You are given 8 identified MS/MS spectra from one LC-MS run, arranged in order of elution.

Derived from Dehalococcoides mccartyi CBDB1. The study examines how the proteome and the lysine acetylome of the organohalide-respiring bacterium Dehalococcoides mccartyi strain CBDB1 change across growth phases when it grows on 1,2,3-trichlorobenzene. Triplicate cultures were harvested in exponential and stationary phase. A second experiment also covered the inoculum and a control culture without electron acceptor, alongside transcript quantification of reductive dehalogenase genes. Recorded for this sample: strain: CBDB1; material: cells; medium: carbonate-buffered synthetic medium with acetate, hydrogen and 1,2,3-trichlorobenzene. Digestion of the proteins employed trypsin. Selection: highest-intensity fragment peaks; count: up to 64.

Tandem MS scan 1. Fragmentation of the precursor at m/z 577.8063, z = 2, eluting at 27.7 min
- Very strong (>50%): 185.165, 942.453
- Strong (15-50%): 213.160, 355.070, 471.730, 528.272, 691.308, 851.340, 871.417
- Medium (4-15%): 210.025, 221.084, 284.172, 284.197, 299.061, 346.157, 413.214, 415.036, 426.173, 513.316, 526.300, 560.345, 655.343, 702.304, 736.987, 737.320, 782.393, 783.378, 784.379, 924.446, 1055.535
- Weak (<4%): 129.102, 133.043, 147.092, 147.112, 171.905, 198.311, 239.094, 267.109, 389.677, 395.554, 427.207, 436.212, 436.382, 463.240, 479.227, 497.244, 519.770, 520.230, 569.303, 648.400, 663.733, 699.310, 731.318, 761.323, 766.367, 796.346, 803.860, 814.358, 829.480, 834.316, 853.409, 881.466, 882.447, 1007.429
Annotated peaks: 147.112 (y1) | 284.172 (y2) | 413.214 (y3) | 526.300 (y4) | 655.343 (y5) | 784.379 (y6) | 871.417 (y7) | 436.212 (y7^2+) | 942.453 (y8) | 471.730 (y8^2+) | 1055.535 (y9) | 528.272 (y9^2+) | 213.160 (b2) | 284.197 (b3) | 129.102 (y1-H2O) | 766.367 (y6-H2O) | 853.409 (y7-H2O) | 427.207 (y7-H2O^2+) | 924.446 (y8-H2O) | 185.165 (a2) | 267.109 (internal-EH)
Top hit: VLASEELEHK (confident, 99%)

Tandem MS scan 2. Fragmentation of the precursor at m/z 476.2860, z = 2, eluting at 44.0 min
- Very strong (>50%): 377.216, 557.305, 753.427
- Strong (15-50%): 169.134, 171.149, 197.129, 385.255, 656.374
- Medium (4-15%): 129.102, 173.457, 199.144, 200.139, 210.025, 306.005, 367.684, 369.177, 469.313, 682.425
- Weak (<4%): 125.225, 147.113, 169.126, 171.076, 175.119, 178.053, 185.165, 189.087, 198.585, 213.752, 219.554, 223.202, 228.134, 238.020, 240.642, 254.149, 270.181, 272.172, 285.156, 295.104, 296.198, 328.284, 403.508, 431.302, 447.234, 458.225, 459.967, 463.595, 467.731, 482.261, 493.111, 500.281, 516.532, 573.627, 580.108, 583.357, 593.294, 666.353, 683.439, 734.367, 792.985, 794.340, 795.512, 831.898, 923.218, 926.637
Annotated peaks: 175.119 (y1) | 272.172 (y2) | 385.255 (y3) | 500.281 (y4) | 557.305 (y5) | 656.374 (y6) | 753.427 (y7) | 377.216 (y7^2+) | 199.144 (b2) | 296.198 (b3) | 171.149 (a2) | 169.134 (internal-VP-CO) | 197.129 (internal-VP) | 254.149 (internal-PVG) | 369.177 (internal-PVGD) | 482.261 (internal-PVGDL)
Top hit: VVPVGDLPR (confident, 99%)

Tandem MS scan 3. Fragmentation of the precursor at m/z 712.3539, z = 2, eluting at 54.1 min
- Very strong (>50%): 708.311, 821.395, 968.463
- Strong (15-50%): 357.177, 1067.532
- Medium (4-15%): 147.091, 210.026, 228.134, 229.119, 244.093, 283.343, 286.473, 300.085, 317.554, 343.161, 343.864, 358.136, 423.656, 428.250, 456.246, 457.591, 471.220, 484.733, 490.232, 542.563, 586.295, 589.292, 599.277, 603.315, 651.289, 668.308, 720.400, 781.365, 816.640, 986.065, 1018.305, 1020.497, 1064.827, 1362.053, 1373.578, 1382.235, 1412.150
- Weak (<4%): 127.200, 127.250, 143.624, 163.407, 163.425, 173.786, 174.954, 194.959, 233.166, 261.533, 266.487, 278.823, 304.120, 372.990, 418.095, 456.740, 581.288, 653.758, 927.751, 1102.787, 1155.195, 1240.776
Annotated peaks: 651.289 (y6) | 708.311 (y7) | 821.395 (y8) | 968.463 (y9) | 484.733 (y9^2+) | 1067.532 (y10) | 229.119 (b2) | 357.177 (b3) | 456.246 (b4) | 603.315 (b5) | 589.292 (y11-H2O^2+) | 428.250 (a4) | 228.134 (internal-QV) | 244.093 (internal-DQ) | 343.161 (internal-DQV) | 490.232 (internal-DQVF)
Top hit: LDQVFIGTC(+57.02)TGGR (confident, 99%)

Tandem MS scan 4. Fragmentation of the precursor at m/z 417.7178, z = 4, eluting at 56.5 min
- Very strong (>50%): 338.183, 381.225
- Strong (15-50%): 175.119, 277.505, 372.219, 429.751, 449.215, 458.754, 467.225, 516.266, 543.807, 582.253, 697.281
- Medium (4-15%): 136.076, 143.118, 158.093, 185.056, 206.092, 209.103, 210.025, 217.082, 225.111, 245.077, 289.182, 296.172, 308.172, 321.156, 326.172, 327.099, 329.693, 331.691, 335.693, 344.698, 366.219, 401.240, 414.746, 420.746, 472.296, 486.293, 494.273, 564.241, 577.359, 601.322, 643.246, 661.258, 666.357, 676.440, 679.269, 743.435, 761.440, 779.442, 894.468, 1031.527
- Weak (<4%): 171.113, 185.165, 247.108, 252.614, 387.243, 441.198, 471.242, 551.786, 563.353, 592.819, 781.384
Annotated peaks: 175.119 (y1) | 338.183 (y2) | 467.225 (y3) | 582.253 (y4) | 697.281 (y5) | 171.113 (b2) | 308.172 (b3) | 577.359 (b5) | 289.182 (b5^2+) | 761.440 (b7) | 381.225 (b7^2+) | 429.751 (b8^2+) | 486.293 (b9^2+) | 543.807 (b10^2+) | 601.322 (b11^2+) | 158.093 (y1-NH3) | 321.156 (y2-NH3) | 449.215 (y3-H2O) | 225.111 (y3-H2O^2+) | 564.241 (y4-H2O) | 679.269 (y5-H2O) | 743.435 (b7-H2O) | 372.219 (b7-H2O^2+) | 420.746 (b8-H2O^2+) | 143.118 (a2) | 209.103 (internal-AH) | 217.082 (internal-DE-CO) | 245.077 (internal-DE) | 326.172 (internal-PLD) | 441.198 (internal-PLDD) | 136.076 (Y immonium)
Top hit: VAHLRPSPLDDEYR (confident, 99%)

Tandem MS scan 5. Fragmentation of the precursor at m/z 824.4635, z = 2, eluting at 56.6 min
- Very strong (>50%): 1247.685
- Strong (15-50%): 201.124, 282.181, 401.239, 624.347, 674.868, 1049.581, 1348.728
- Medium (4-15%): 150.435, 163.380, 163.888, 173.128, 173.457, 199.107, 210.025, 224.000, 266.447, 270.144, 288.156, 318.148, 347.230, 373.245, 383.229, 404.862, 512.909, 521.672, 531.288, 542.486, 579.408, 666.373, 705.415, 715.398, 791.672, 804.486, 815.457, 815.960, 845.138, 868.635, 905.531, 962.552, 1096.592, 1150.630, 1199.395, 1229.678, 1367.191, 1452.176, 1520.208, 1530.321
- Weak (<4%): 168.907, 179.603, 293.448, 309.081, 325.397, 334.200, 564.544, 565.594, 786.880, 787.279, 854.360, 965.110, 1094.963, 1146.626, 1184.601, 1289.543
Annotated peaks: 347.230 (y3) | 705.415 (y7) | 804.486 (y8) | 905.531 (y9) | 962.552 (y10) | 1049.581 (y11) | 1150.630 (y12) | 1247.685 (y13) | 624.347 (y13^2+) | 1348.728 (y14) | 674.868 (y14^2+) | 201.124 (b2) | 401.239 (b4) | 1229.678 (y13-H2O) | 715.398 (y15-H2O^2+) | 282.181 (b3-H2O) | 383.229 (b4-H2O) | 173.128 (a2) | 373.245 (a4) | 815.457 (precursor-H2O^2+) | 199.107 (internal-TP) | 270.144 (internal-SVT-H2O) | 288.156 (internal-SVT) | 815.960 (precursor-H2O^2+ M+1)
Top hit: ISVTPTSGTVGTSITVK (confident, 99%)

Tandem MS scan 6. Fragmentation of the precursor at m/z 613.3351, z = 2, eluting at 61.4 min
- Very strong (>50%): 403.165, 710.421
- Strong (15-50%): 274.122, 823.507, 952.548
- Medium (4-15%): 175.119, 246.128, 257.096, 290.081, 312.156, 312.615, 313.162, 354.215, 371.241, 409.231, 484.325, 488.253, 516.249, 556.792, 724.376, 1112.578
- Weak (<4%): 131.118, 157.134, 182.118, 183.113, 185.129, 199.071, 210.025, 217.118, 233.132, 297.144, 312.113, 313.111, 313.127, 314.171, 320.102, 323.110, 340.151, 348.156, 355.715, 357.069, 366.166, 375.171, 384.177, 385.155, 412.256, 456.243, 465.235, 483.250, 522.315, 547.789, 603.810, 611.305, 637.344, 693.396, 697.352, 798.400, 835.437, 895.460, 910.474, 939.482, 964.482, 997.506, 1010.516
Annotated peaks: 175.119 (y1) | 484.325 (y4) | 710.421 (y6) | 355.715 (y6^2+) | 823.507 (y7) | 412.256 (y7^2+) | 952.548 (y8) | 1112.578 (y9) | 556.792 (y9^2+) | 274.122 (b2) | 403.165 (b3) | 516.249 (b4) | 693.396 (y6-NH3) | 547.789 (y9-H2O^2+) | 385.155 (b3-H2O) | 246.128 (a2) | 375.171 (a3) | 488.253 (a4) | 290.081 (internal-C(+57.02)E)
Top hit: IC(+57.02)ELPEPVLR (confident, 99%)
Looks chimeric with: LAEPAELSQATP [z=2] - 185.129 (b2) | 217.118 (y2) | 314.171 (b3) | 611.305 (b6) | 939.482 (b9) | 1010.516 (b10)

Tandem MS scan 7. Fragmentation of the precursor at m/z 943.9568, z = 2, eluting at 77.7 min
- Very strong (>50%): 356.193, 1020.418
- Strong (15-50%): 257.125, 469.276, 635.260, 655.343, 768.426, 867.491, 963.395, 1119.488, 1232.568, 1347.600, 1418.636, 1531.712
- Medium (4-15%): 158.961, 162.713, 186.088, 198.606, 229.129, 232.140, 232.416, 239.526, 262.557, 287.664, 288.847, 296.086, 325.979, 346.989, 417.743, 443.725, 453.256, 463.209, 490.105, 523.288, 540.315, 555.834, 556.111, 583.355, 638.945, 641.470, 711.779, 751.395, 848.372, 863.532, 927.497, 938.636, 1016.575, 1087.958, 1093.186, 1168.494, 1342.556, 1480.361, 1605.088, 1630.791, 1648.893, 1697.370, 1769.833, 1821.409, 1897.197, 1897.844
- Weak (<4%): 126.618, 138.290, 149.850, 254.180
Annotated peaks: 232.140 (y2) | 463.209 (y4) | 635.260 (y6) | 848.372 (y8) | 963.395 (y9) | 1020.418 (y10) | 1119.488 (y11) | 1232.568 (y12) | 1347.600 (y13) | 1418.636 (y14) | 1531.712 (y15) | 1630.791 (y16) | 186.088 (b2) | 257.125 (b3) | 356.193 (b4) | 469.276 (b5) | 540.315 (b6) | 655.343 (b7) | 768.426 (b8) | 867.491 (b9) | 523.288 (b6-NH3) | 751.395 (b8-NH3) | 229.129 (a3)
Top hit: NAAVIADLVGDNVGDC(+57.02)AGR (confident, 99%)

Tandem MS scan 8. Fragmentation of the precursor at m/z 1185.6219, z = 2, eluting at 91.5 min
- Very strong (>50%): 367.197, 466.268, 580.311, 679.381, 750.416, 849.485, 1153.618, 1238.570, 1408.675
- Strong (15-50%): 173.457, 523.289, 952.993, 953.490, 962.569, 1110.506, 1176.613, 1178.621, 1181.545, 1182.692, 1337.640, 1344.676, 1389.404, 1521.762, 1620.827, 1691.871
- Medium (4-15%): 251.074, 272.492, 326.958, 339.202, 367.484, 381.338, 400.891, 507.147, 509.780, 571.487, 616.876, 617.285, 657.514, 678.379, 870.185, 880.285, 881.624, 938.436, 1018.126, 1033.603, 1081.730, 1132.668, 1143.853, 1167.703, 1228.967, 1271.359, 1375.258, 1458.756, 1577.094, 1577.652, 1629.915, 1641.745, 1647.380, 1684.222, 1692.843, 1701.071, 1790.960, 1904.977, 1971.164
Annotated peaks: 938.436 (y7) | 1110.506 (y9) | 1181.545 (y10) | 1238.570 (y11) | 1337.640 (y12) | 1408.675 (y13) | 1521.762 (y14) | 1620.827 (y15) | 1691.871 (y16) | 1904.977 (y19) | 952.993 (y19^2+) | 367.197 (b4) | 466.268 (b5) | 523.289 (b6) | 580.311 (b7) | 679.381 (b8) | 750.416 (b9) | 849.485 (b10) | 962.569 (b11) | 1033.603 (b12) | 1132.668 (b13) | 1344.676 (y13-CH4SO) | 339.202 (a4) | 1153.618 (precursor-CH4SO^2+) | 1176.613 (precursor-H2O^2+) | 953.490 (y19^2+ M+1)
Top hit: (-17.03)-QAALVGGVAVIAVGAATETEM(+15.99)KER (confident, 99%)